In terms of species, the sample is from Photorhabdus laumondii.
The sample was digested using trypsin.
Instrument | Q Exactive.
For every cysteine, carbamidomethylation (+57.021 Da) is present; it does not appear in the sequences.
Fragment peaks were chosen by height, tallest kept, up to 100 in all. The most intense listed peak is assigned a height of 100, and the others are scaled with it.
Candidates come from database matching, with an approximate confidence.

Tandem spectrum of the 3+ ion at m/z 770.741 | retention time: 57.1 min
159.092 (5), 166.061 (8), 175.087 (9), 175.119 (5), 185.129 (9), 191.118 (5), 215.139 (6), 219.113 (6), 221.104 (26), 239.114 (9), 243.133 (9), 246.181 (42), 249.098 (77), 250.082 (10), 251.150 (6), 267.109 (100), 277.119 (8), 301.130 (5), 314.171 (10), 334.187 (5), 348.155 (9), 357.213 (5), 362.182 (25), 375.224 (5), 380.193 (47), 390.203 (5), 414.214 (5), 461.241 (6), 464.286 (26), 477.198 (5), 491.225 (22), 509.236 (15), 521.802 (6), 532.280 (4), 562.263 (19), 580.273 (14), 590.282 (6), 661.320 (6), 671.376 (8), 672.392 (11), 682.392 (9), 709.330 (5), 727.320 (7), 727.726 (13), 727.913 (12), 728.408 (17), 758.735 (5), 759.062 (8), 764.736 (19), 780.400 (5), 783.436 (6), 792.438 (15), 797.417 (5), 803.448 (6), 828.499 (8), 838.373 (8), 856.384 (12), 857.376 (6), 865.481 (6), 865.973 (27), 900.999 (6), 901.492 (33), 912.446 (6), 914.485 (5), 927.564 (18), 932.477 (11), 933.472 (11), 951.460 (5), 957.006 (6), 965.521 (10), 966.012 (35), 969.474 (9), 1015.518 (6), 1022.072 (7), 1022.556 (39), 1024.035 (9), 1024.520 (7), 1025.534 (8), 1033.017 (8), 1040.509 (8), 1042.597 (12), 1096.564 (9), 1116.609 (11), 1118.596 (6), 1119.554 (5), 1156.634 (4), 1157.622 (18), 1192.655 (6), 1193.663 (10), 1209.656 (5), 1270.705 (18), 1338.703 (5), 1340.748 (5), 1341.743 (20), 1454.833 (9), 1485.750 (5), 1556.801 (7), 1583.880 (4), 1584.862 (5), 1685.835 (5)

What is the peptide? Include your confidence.
EHLEAFELALDN(+0.98)VRPTVEVK
Estimated probability: 0.99

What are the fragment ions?
185.129 -> int(LA) | 191.118 -> int(AF-CO) | 215.139 -> int(LE-CO) | 219.113 -> int(AF) | 239.114 -> a2 | 243.133 -> int(LE) | 246.181 -> y2 | 249.098 -> b2-H2O | 251.150 -> int(HL) | 267.109 -> b2 | 277.119 -> int(FE) | 314.171 -> int(LEA) | 348.155 -> int(EAF) | 357.213 -> y3-H2O | 362.182 -> b3-H2O | 375.224 -> y3 | 380.193 -> b3 | 390.203 -> int(FEL) | 461.241 -> int(LEAF) | 464.286 -> y8²⁺ | 477.198 -> int(EAFE) | 491.225 -> b4-H2O | 509.236 -> b4 | 521.802 -> y9²⁺ | 562.263 -> b5-H2O | 580.273 -> b5 | 671.376 -> y12²⁺ | 672.392 -> y6 | 709.330 -> b6-H2O | 727.726 -> y19³⁺ | 727.913 -> y13²⁺ | 728.408 -> y13²⁺+i | 764.736 -> p-H2O³⁺ | 783.436 -> y14-H2O²⁺ | 792.438 -> y14²⁺ | 828.499 -> y7 | 838.373 -> b7-H2O | 856.384 -> b7 | 857.376 -> b7+i | 865.973 -> y15²⁺ | 901.492 -> y16²⁺ | 927.564 -> y8 | 951.460 -> b8-H2O | 957.006 -> y17-H2O²⁺ | 966.012 -> y17²⁺ | 969.474 -> b8 | 1022.556 -> y18²⁺ | 1024.520 -> b18-NH3²⁺ | 1033.017 -> b18²⁺ | 1040.509 -> b9 | 1042.597 -> y9 | 1157.622 -> y10 | 1270.705 -> y11 | 1341.743 -> y12 | 1454.833 -> y13 | 1583.880 -> y14 | 1584.862 -> y14+i